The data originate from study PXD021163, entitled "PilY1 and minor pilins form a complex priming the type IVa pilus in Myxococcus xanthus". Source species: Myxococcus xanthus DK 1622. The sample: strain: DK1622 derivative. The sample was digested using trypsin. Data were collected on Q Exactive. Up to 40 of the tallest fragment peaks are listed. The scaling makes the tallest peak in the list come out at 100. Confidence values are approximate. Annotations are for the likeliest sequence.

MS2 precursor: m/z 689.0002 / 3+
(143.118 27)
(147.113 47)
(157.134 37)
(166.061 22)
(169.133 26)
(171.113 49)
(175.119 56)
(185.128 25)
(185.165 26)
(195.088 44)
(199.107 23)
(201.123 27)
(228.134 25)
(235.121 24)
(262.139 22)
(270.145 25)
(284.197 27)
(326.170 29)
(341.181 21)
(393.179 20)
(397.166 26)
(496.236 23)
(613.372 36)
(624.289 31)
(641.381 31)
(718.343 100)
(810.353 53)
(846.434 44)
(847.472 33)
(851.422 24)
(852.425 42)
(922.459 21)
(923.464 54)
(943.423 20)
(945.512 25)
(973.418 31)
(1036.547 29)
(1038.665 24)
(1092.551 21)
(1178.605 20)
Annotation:
147.11: y(1)
262.14: y(2)
393.18: y(3)
718.34: y(6)
846.43: y(7)
945.51: y(8)
195.09: b(2)
397.17: b(4)
496.24: b(5)
624.29: b(7)
810.35: b(9)
973.42: b(10)
228.13: internal-AVG
326.17: internal-PLD
Ranked matches: {"HGMAVGAADYFVKPLDMDK": "confident"}
Formula: C92H141N23O27S2 | Theoretical neutral mass: 2063.9809 Da | Error: -1.0 ppm | Backbone bonds with an ion: 12 of 18 | Organism: Myxococcus xanthus | Residues whose order the peaks leave open: H1-G2, M3-A4, G6-A7, A8-D9, P14-D16